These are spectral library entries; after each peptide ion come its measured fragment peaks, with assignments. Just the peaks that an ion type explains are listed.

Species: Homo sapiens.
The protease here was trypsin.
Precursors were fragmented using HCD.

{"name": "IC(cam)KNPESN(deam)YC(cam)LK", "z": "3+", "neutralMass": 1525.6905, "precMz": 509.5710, "msms": [[129.102, 1.00, "y1-H2O"], [130.086, 0.15, "y1-NH3"], [133.043, 0.14, "immonium C(cam)"], [136.076, 0.26, "immonium Y"], [147.113, 0.28, "y1"], [246.127, 0.07, "a2"], [260.197, 0.16, "y2"], [274.122, 0.08, "b2"], [298.646, 0.08, "b5-NH3++"], [403.176, 0.32, "int(C(cam)KN)"], [420.229, 0.08, "y3"], [506.229, 0.06, "y8++"], [516.261, 0.10, "b4"], [583.294, 0.06, "y4"], [785.351, 0.27, "y6"], [914.396, 0.05, "y7"], [1011.447, 0.39, "y8"], [1125.489, 0.12, "y9"]]}
Conf.: 99%

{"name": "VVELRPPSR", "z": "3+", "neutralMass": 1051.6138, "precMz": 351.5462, "msms": [[112.088, 0.03, "immonium R-NH3"], [158.093, 0.03, "y1-NH3"], [171.149, 0.34, "a2"], [175.119, 0.19, "y1"], [185.092, 0.01, "int(PS)"], [199.145, 0.08, "b2"], [201.124, 0.10, "int(VE-CO)"], [228.633, 0.11, "y4++"], [229.119, 0.07, "int(VE)"], [270.194, 0.02, "int(LR)"], [306.684, 0.02, "y5++"], [354.711, 0.02, "y6-NH3++"], [359.204, 0.03, "y3"], [363.225, 0.59, "y6++"], [381.226, 0.06, "int(ELR-H2O)"], [399.237, 0.08, "int(ELR)"], [418.741, 0.23, "y7-H2O++"], [427.746, 0.94, "y7++"], [439.231, 0.03, "y4-NH3"], [456.257, 0.34, "y4"], [468.275, 0.04, "y8-H2O++"], [477.281, 1.00, "y8++"], [498.303, 0.02, "int(VELR)"], [595.335, 0.07, "y5-NH3"], [708.415, 0.09, "y6-NH3"], [837.462, 0.07, "y7-NH3"]]}
Conf.: 99%